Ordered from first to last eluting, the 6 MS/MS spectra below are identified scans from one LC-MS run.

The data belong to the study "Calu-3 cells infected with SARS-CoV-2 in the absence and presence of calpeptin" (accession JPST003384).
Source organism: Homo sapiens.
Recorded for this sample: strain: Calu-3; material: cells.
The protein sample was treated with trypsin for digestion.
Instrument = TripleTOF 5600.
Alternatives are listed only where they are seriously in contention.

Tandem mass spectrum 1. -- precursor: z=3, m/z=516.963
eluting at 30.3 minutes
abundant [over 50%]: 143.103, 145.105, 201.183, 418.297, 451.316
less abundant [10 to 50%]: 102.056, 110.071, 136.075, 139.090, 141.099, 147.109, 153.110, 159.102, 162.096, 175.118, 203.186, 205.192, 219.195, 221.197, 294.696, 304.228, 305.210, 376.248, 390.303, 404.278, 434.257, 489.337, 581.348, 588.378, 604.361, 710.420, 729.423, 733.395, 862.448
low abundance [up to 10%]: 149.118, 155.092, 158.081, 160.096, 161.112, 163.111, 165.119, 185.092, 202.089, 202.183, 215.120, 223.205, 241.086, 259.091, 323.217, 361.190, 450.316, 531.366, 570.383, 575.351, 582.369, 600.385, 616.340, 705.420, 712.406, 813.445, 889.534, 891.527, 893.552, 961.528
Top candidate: (itraq8)-ALDEEVHK(itraq8)
Assignment confidence: confident, 99%
Marked peaks: 451.32 (y1), 588.38 (y2), 294.70 (y2^2), 376.25 (b1), 489.34 (b2), 604.36 (b3), 733.40 (b4), 862.45 (b5), 961.53 (b6), 102.06 (immonium E), 110.07 (immonium H)

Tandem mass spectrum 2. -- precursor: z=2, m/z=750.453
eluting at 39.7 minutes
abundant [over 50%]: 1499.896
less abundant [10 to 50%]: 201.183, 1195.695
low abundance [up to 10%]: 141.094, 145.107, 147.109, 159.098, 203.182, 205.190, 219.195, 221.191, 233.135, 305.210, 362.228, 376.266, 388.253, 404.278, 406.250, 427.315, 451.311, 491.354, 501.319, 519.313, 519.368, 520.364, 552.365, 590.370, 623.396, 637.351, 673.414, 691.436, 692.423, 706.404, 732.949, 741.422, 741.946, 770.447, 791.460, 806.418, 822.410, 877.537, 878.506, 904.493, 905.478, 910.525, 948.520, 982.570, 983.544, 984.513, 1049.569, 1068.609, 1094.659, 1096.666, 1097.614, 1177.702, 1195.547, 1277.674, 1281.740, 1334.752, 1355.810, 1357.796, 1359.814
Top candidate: (itraq8)-TLATWATK(itraq8)
Assignment confidence: probable, 90%
Marked peaks: 451.31 (y1), 552.37 (y2), 623.40 (y3), 910.53 (y5), 1094.66 (y7), 406.25 (b1), 590.37 (b3), 691.44 (b4), 1049.57 (b7), 791.46 (y4-18), 673.41 (b4-18), 491.35 (a2), 741.95 (parent-17^2), 1499.90 (parent), 305.21 (intact tag)

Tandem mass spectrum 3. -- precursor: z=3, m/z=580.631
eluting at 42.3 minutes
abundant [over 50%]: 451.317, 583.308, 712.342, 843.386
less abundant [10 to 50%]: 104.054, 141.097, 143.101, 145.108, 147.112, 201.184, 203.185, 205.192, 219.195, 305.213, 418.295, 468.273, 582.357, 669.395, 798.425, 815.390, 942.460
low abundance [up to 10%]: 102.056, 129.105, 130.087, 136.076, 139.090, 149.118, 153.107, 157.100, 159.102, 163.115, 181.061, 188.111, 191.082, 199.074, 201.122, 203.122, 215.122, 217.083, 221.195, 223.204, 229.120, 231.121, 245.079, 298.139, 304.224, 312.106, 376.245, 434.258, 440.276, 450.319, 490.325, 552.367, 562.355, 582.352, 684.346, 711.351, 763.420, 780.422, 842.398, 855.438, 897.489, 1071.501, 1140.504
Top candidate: (itraq8)-YDEMVESMK(itraq8)
Assignment confidence: confident, 99%
Marked peaks: 451.32 (y1), 582.36 (y2), 669.40 (y3), 798.43 (y4), 897.49 (y5), 468.27 (b1), 583.31 (b2), 712.34 (b3), 843.39 (b4), 942.46 (b5), 1071.50 (b6), 780.42 (y4-18), 1140.50 (b7-18), 440.28 (a1), 684.35 (a3), 815.39 (a4), 201.12 (int. VE-28), 217.08 (int. ES), 229.12 (int. VE), 102.06 (immonium E), 104.05 (immonium M), 136.08 (immonium Y), 305.21 (intact tag)

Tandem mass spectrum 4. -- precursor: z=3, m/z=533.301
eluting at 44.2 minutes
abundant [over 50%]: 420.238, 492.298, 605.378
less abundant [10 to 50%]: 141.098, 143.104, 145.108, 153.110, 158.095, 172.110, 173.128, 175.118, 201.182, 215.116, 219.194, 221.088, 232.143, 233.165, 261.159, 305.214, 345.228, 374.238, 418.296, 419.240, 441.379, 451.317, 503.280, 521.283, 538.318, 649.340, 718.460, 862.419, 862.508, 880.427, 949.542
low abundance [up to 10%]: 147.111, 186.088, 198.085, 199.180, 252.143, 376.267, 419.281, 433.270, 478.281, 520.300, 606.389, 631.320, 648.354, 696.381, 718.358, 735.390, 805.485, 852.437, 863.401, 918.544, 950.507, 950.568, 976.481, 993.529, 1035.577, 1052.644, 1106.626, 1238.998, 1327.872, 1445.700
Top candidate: (itraq8)-DTQSGSLLFIGR
Assignment confidence: confident, 99%
Marked peaks: 175.12 (y1), 232.14 (y2), 345.23 (y3), 492.30 (y4), 605.38 (y5), 718.46 (y6), 805.49 (y7), 862.51 (y8), 949.54 (y9), 420.24 (b1), 521.28 (b2), 649.34 (b3), 880.43 (b6), 993.53 (b7), 158.10 (y1-17), 215.12 (y2-17), 503.28 (b2-18), 718.36 (b4-18), 862.42 (b6-18), 863.40 (b6-17), 976.48 (b7-17), 852.44 (a6), 233.17 (int. LF-28), 261.16 (int. LF), 305.21 (intact tag)

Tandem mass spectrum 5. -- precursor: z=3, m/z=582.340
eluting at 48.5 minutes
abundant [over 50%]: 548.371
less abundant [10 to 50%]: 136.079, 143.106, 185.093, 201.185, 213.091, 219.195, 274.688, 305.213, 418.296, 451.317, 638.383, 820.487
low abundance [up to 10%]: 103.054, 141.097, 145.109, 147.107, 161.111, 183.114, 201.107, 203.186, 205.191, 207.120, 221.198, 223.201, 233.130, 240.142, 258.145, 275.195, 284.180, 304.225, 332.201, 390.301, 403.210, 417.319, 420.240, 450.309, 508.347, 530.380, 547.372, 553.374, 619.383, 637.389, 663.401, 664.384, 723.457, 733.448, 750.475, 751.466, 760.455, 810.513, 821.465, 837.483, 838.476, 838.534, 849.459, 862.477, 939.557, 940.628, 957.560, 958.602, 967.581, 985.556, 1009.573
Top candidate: (itraq8)-IYGISFPDPK(itraq8)
Assignment confidence: confident, 99%
Marked peaks: 451.32 (y1), 548.37 (y2), 274.69 (y2^2), 663.40 (y3), 332.20 (y3^2), 760.46 (y4), 418.30 (b1), 638.38 (b3), 751.47 (b4), 985.56 (b6), 733.45 (b4-18), 820.49 (b5-18), 390.30 (a1), 553.37 (a2), 258.15 (int. GIS), 136.08 (immonium Y), 305.21 (intact tag)

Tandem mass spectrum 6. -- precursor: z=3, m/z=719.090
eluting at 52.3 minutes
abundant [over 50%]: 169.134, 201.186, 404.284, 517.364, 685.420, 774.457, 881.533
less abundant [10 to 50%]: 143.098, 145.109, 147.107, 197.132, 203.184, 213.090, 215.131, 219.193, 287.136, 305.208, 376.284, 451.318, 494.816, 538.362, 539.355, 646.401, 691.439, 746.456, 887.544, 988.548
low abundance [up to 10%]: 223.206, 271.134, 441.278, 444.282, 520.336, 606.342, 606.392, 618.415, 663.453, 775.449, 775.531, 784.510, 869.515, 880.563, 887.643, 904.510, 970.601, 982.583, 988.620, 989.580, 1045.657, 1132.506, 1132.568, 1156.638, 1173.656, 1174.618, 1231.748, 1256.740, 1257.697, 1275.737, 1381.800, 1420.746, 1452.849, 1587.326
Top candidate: (itraq8)-VLEQLTGQTPVFSK(itraq8)
Assignment confidence: confident, 99%
Marked peaks: 451.32 (y1), 685.42 (y3), 881.53 (y5), 441.28 (y5^2), 982.58 (y6), 1381.80 (y10), 404.28 (b1), 517.36 (b2), 646.40 (b3), 774.46 (b4), 887.54 (b5), 1173.66 (b8), 520.34 (y2-18), 970.60 (b6-18), 1156.64 (b8-17), 1256.74 (b9-18), 1257.70 (b9-17), 1452.85 (b11-18), 376.28 (a1), 618.42 (a3), 287.14 (int. TGQ)